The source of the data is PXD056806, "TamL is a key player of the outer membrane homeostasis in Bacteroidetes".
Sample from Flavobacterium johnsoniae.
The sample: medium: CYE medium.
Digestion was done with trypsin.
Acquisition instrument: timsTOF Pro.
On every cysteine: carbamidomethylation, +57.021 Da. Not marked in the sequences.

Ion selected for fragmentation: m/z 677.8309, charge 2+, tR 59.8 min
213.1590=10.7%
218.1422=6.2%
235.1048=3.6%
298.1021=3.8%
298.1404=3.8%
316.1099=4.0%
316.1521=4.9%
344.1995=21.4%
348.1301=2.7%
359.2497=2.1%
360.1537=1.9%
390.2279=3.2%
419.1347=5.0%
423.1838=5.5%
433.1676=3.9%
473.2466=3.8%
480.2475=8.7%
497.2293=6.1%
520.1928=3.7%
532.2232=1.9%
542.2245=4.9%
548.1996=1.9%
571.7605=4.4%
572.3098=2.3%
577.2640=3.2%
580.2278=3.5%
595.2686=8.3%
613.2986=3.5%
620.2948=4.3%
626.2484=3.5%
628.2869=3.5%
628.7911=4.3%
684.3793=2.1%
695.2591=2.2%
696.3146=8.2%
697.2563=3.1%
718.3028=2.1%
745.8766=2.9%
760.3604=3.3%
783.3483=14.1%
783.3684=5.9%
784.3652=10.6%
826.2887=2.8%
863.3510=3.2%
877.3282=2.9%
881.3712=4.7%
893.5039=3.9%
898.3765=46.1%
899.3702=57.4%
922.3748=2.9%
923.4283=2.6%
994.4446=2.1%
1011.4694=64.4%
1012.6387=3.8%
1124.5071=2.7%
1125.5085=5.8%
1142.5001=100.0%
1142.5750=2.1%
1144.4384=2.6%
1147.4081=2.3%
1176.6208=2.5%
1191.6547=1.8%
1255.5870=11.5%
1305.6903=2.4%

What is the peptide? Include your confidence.
VIMIDSTDFEGK - 99%

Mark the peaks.
b(2) 213.1590
y(3)-NH3 316.1521
b(3) 344.1995
y(4) 480.2475
y(9)-H2O²⁺ 497.2293
y(10)²⁺ 571.7605
b(5) 572.3098
y(5)-H2O 577.2640
y(5) 595.2686
y(11)²⁺ 628.2869
y(11)²⁺ isotope 628.7911
y(6) 696.3146
y(7) 783.3483
y(8) 898.3765
y(9)-NH3 994.4446
y(9) 1011.4694
y(10) 1142.5001
y(11) 1255.5870